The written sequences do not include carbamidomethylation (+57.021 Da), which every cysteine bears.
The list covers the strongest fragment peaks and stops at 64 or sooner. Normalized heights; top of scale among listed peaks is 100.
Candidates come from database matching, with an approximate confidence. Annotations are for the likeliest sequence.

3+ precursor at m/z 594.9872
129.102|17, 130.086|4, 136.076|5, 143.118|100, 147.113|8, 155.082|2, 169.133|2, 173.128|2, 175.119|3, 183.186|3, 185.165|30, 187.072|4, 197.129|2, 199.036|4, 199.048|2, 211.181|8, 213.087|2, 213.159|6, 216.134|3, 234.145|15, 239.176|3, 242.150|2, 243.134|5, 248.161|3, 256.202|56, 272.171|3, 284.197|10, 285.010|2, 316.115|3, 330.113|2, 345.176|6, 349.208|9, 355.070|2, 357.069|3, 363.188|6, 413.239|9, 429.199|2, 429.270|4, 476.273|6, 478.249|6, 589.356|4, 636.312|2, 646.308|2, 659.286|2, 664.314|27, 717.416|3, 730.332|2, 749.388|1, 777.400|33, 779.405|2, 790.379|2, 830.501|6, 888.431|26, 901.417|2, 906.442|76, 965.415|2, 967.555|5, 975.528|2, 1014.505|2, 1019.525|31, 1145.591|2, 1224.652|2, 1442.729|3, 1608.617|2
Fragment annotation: 147.113 (y1 +K), 234.145 (y2 +S), 363.188 (y3 +E), 476.273 (y4 +L), 589.356 (y5 +I), 717.416 (y6 +Q), 830.501 (y7 +L), 967.555 (y8 +H), 1224.652 (y10 +EQ), 1442.729 (y12 +AM[+15.9949]), 213.159 (b2 +VI), 129.102 (y1-H2O), 130.086 (y1-NH3), 216.134 (y2-H2O), 345.176 (y3-H2O), 185.165 (a2)
Putative IDs: {"VIQAM[+15.9949]EQHLQILESK": "99%"}
Molecular formula: C77H131N21O25S; Calculated mass: 1781.9346 Da; Precursor error: +2.9 ppm; Share of listed intensity explained: 21%; Cleavages seen: 11 of 14; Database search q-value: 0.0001; Precursor neutral mass: 1781.940 Da; Residues whose order the peaks leave open: V1-I2, A4-M5, E6-Q7

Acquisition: Source organism: Schistosoma mansoni. Sample details: material: esophageal fragment; time: adult, 45 days after mouse infection. Digest: trypsin.